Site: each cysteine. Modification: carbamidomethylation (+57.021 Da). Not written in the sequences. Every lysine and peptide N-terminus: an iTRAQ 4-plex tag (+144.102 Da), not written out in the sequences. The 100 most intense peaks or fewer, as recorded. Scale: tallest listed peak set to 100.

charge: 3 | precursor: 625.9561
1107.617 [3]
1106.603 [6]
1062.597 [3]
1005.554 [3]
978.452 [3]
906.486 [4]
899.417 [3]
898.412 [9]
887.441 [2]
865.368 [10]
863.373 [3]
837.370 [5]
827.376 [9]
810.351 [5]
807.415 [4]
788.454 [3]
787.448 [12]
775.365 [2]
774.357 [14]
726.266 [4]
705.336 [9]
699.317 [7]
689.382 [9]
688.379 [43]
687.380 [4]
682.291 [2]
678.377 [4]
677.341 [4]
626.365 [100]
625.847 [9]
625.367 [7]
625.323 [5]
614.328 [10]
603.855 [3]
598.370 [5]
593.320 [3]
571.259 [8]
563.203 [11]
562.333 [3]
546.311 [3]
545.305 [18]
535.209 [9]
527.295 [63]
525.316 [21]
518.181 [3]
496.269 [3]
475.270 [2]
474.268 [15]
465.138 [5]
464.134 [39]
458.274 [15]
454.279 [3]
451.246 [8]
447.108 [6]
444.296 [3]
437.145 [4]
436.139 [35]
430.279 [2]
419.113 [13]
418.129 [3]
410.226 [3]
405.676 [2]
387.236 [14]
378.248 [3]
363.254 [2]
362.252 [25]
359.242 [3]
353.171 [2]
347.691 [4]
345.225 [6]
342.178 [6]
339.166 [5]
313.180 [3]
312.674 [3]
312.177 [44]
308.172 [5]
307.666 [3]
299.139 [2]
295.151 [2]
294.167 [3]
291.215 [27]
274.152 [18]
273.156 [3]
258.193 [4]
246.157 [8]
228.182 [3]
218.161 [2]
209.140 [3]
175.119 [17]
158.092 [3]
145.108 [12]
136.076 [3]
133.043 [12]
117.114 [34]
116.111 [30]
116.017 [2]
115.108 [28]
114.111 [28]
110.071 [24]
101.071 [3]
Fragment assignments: 101.071 imm Q, 110.071 imm H, 114.111 reporter, 115.108 reporter, 116.111 reporter, 117.114 reporter, 133.043 imm C(cam), 145.108 tag ion, 158.092 y1-NH3+, 175.119 y1+, 258.193 b1+, 294.167 y2-H2O+, 295.151 y2-NH3+, 312.177 y2+, 313.180 y2+ iso1, 345.225 b2+, 405.676 y7-NH3++, 474.268 b3+, 475.270 b3+ iso1, 527.295 b4-H2O+, 545.305 b4+, 546.311 b4+ iso1, 571.259 y5+, 677.341 a5+, 682.291 y6-NH3+, 699.317 y6+, 705.336 b5+, 810.351 y7-NH3+, 827.376 y7+, 837.370 a6+, 865.368 b6+, 898.412 y8+, 899.417 y8+ iso1, 978.452 b7+
Peptide call: ISEACCLAQQSGDHR
Chance of being right: 0.99
Modified residues: only the fixed ones | Elemental formula: C71[13C]3H122N25[15N]O27S2 | Calculated mass: 1874.8485 Da | Mass error: -1.1 ppm | Share of listed intensity explained: 42% | Bond coverage: 12 of 14 | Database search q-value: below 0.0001 | Stretches of unproven order: S11-D13

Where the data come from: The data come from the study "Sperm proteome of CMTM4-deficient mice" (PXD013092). Species: Mus musculus. Recorded for this sample: material: sperm; itraq mix: Cmtm4 knockout and wild type. The digestion used trypsin. Spectra from Q Exactive.